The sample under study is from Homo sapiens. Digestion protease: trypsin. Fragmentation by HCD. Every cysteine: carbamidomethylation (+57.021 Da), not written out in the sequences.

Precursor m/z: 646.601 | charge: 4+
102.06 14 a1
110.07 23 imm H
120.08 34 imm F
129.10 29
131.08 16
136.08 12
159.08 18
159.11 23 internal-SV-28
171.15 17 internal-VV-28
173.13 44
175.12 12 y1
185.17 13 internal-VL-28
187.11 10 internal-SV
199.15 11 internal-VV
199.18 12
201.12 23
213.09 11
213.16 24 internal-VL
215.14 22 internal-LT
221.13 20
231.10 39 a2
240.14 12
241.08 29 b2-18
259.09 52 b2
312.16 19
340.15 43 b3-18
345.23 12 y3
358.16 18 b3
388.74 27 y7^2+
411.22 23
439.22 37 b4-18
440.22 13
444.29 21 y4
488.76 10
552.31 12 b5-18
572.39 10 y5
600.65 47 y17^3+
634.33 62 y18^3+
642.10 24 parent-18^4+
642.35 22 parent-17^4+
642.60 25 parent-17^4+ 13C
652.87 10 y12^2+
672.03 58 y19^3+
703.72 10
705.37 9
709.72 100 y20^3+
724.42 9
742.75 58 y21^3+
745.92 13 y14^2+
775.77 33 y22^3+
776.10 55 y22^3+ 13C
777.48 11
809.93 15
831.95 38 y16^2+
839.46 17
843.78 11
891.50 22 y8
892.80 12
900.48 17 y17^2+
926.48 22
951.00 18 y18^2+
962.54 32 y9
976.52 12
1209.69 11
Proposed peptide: EEVVLLTHGDSVDKVADGFKVVAR
ID confidence: 99%
Share of listed intensity explained: 74%
Cleavages seen: 16 of 23
Observed mass: 2582.375 Da
Order not shown by the fragments: G9-D10, S11-V12, D13-V15, G18-F19, V22-A23